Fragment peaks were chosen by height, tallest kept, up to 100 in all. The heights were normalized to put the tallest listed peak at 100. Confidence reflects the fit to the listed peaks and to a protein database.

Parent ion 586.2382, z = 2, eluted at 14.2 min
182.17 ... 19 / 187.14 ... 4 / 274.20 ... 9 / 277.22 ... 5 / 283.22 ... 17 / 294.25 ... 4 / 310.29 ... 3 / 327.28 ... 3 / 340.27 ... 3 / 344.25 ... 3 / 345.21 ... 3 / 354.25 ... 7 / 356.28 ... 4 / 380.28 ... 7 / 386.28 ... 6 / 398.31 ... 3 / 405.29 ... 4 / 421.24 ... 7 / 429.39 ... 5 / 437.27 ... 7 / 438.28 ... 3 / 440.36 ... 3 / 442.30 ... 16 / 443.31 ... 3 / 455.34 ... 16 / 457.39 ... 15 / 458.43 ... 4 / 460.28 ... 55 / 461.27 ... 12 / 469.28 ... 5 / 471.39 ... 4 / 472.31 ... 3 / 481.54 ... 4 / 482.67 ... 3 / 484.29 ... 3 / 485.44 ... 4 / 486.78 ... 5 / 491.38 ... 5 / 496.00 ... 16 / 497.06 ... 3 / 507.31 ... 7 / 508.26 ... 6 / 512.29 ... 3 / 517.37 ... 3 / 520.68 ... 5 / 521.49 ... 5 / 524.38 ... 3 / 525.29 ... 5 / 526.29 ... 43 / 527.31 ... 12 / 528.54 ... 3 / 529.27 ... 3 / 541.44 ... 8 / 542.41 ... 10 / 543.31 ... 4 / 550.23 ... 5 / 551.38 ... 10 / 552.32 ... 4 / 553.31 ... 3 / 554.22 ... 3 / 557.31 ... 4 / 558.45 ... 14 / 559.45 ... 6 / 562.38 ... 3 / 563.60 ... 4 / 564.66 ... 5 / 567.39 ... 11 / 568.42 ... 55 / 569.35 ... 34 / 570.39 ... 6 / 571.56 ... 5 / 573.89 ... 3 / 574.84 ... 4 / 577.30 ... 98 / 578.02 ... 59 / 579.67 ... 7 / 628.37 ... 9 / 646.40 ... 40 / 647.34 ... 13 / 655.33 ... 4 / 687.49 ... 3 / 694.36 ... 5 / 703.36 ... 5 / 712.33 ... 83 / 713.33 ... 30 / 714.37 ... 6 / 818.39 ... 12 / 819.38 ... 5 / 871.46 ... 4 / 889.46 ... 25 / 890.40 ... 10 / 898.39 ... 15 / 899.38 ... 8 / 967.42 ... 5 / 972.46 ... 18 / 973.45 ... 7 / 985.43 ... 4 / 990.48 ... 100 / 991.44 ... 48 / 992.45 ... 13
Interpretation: SVSGEGEGDATY
Confidence in the match: 99%
Other possibilities: none
Monoisotopic mass: 1170.4677 Da
Mass error: -5.0 ppm
Cleavages seen: 9 of 11
Protein: Green fluorescent protein (GFP, P42212)
Position in protein: 28-39
Stretches of unproven order: S1-V2, G4-E5
Annotation:
182.17 y1
283.22 y2
354.25 y3
469.28 y4
526.29 y5
655.33 y6
712.33 y7
898.39 y9
985.43 y10
187.14 b2
274.20 b3
460.28 b5
517.37 b6
646.40 b7
703.36 b8
818.39 b9
889.46 b10
990.48 b11
694.36 y7-18
967.42 y10-18
442.30 b5-18
628.37 b7-18
871.46 b10-18
972.46 b11-18
577.30 parent-18(2+)
443.31 b5-18+i
461.27 b5+i
527.31 y5+i
647.34 b7+i
713.33 y7+i
819.38 b9+i
890.40 b10+i
899.38 y9+i
973.45 b11-18+i
991.44 b11+i

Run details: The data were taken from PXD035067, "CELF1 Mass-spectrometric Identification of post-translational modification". organism=Homo sapiens. Experimental condition: strain: MCF-10A; material: cells, GFP-CELF1 immunoprecipitate gel band; genotype: overexpression of GFP-tagged wild-type CELF1; extract: chymotrypsin digest. Digestion of the proteins employed chymotrypsin. Instrument: Orbitrap Fusion Lumos, CID. MS2 resolution: low (0.5 m/z tolerance).